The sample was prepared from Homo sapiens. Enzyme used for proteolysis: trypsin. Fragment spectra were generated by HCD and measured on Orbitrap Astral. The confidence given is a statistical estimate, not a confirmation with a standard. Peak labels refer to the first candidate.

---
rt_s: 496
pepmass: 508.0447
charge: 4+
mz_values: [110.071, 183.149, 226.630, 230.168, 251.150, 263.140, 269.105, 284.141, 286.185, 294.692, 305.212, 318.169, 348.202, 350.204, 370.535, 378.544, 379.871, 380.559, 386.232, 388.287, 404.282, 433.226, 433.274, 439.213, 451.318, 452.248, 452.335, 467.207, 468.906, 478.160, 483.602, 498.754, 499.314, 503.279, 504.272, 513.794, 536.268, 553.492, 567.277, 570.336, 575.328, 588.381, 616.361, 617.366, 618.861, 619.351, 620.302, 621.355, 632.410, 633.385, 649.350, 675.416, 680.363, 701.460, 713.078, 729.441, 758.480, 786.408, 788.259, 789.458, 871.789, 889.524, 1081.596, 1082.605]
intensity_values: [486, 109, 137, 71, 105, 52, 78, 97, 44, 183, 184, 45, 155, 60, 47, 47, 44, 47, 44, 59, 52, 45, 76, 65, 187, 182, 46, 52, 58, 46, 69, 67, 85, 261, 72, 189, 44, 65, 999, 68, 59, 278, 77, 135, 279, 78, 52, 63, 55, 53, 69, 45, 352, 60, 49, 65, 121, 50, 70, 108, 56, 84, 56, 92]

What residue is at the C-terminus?
Lysine (K).

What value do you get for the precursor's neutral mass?
2028.150 Da, found by subtracting 1.00728 from the m/z and multiplying the difference by 4.

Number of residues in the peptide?
Residues: 12.

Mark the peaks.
{"110.071": "imm. H", "251.150": "int LH", "269.105": "int HM", "294.692": "y2(2+)", "305.212": "cleaved tag", "348.202": "int PLH", "380.559": "y7(3+)", "439.213": "int LHMG", "451.318": "y1", "452.248": "b1", "503.279": "b2-CH4SO", "513.794": "y6(2+)", "567.277": "b2", "570.336": "y7(2+)", "588.381": "y2", "616.361": "b3-CH4SO", "618.861": "y8(2+)", "649.350": "int PLHMGL", "680.363": "b3", "701.460": "y3", "729.441": "b4-CH4SO", "758.480": "y4", "789.458": "y11(2+)", "889.524": "y5"}

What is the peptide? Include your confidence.
[TMTpro]-M[Oxidation]DLLPLHMGLHK[TMTpro]
ID confidence: 0.99

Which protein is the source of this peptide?
Protein-glutamine gamma-glutamyltransferase 2 (TGM2, P21980), residues 652 to 663.